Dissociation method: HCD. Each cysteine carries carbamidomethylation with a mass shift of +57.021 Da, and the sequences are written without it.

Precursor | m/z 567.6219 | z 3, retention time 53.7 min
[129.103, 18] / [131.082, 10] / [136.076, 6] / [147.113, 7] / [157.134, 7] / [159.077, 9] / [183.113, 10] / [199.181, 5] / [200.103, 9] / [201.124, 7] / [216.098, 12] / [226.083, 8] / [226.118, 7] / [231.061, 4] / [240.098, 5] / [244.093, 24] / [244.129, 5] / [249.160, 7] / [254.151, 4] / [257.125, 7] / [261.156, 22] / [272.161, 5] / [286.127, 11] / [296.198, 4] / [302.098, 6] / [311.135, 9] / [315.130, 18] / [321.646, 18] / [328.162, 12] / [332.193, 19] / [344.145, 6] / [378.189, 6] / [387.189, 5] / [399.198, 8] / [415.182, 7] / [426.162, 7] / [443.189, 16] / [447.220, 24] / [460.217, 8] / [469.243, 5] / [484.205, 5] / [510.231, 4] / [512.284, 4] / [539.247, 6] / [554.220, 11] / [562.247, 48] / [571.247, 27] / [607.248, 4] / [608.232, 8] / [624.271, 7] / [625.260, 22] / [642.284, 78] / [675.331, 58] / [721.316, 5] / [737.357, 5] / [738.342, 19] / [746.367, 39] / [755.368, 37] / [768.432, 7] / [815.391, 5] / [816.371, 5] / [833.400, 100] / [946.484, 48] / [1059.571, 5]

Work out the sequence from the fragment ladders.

Precursor m/z 567.6219, charge 3+, neutral mass 1699.844 Da.

The y ions, taken from the C-terminus, build up from water plus a proton (19.018):
y1 147.113: +128.095 = K
y2 261.156: +114.043 = N
y3 332.193: +71.037 = A
y4 447.220: +115.027 = D
y5 562.247: +115.027 = D
y6 675.331: +113.084 = L/I
y7 746.367: +71.036 = A
y8 833.400: +87.033 = S
y9 946.484: +113.084 = L/I
y10 1059.571: +113.087 = L/I
MH+ exceeds the last y ion by 641.28, corresponding to a gap, left open

The b ladder begins at 1.007 (a proton) and is read from the N-terminus:
b2 244.093: +243.086 = a gap that could be D + Q, or E + N, or G + W
b3 315.130: +71.037 = A
b4 443.189: +128.059 = Q
b5 571.247: +128.058 = Q
b6 642.284: +71.037 = A
b7 755.368: +113.084 = L/I

Sequence with mass gaps: (243.086 Da)AQQALLSALDDANK. Any L could be I.

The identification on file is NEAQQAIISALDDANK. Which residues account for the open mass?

243.086 = NE (calculated 243.086)
Total: 1699.838 Da calculated, 1699.844 Da from the precursor.

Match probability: 99%
Fragment assignments: y1-H2O 129.103, y2++ 131.082, y1 147.113, SA internal 159.077, IS-H2O internal 183.113, AQ internal 200.103, IS internal 201.124, a2 216.098, b2-H2O 226.083, DD internal 231.061, b2 244.093, y2-NH3 244.129, ISA-H2O internal 254.151, QQ internal 257.125, y2 261.156, ISA internal 272.161, DDA internal 302.098, b3 315.130, AQQ internal 328.162, y3 332.193, LDD internal 344.145, SALD internal 387.189, AQQA internal 399.198, ALDD internal 415.182, b4-NH3 426.162, b4 443.189, y4 447.220, b5-NH3 554.220, y5 562.247, b5 571.247, b6-H2O 624.271, b6-NH3 625.260, b6 642.284, y6 675.331, b7-H2O 737.357, b7-NH3 738.342, y7 746.367, b7 755.368, y8-H2O 815.391, y8-NH3 816.371, y8 833.400, y9 946.484, y10 1059.571